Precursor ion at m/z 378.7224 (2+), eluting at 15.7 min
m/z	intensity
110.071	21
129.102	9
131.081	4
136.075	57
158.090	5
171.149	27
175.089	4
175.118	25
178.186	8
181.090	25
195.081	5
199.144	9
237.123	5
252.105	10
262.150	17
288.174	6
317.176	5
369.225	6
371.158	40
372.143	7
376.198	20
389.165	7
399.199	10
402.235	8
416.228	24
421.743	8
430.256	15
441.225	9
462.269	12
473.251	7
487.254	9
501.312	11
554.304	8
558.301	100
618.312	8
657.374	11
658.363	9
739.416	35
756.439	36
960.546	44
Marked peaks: 158.090 y(1)-NH3, 171.149 a(2), 175.118 y(1), 199.144 b(2), 262.150 y(2), 399.199 y(4)-NH3, 416.228 y(4), 487.254 y(5), 558.301 y(6), 657.374 y(7), 756.439 precursor
Potential peptides:
* VVAAPGSR, 0.99
Modified residues: none
Chemical formula: C32H57N11O10
Calculated monoisotopic mass: 755.4290 Da
Cleavages seen: 6 of 7
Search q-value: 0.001
Protein match: Kinase (IP3K2, Q7KV26)
Protein positions: 139-146
Species: Drosophila melanogaster
Observed mass: 755.430 Da
Residues the ladder does not order: P5-G6

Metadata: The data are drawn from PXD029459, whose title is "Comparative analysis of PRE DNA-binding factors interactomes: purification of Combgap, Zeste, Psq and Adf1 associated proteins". The sample was taken from Drosophila melanogaster. Proteins were subjected to digestion with trypsin. Which instrument? Orbitrap Fusion Lumos.